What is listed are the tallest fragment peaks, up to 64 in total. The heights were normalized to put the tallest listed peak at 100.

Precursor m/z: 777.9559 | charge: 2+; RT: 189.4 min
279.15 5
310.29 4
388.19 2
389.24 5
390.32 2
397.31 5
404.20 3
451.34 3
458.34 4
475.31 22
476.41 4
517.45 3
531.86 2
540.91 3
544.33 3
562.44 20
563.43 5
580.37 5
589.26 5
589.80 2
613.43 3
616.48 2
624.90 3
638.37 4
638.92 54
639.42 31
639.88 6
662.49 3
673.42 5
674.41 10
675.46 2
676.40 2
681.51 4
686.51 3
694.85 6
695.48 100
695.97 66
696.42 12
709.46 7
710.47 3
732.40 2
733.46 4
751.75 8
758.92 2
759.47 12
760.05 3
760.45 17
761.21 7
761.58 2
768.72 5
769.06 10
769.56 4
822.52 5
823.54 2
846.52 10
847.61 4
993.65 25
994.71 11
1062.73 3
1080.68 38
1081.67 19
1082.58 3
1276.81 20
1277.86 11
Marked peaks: 279.15 -> y2 | 404.20 -> b1 | 458.34 -> y4-NH3 | 475.31 -> y4 | 476.41 -> y4 iso1 | 517.45 -> b2 | 544.33 -> y5-H2O | 562.44 -> y5 | 563.43 -> y5 iso1 | 709.46 -> y6 | 710.47 -> y6 iso1 | 733.46 -> b4 | 769.06 -> precursor-H2O 2+ | 822.52 -> y7 | 823.54 -> y7 iso1 | 846.52 -> b5 | 847.61 -> b5 iso1 | 993.65 -> b6 | 994.71 -> b6 iso1 | 1062.73 -> b7-H2O | 1080.68 -> b7 | 1081.67 -> b7 iso1 | 1276.81 -> b9 | 1277.86 -> b9 iso1
Call: [iTRAQ8plex]-VLSEIFSPVLF
Confidence in the match: almost certain, 99%
Theoretical neutral mass: 1553.9012 Da
Source protein: Phosphatidylinositol 3-kinase regulatory subunit alpha (Pik3r1, P26450)
Protein positions: 263-273
Protein's organism: Mus musculus
Measured neutral mass: 1553.897 Da
Peptide ends: one end was not made by the enzyme
Order taken from the database: S3-E4, P8-V9, L10-F11

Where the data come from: In terms of species, the sample is from Mus musculus. Conditions of this sample: strain: Ht22; material: cells; extract: PI3K p85 immunoprecipitate; mixed channels: astrocyte conditioned media x3, cell-free media x3, blocking-peptide negative control. The digesting enzyme was trypsin. Fragmentation by CID; spectra measured on Orbitrap Fusion. Low-resolution MS/MS; allow 0.5 m/z on fragment masses.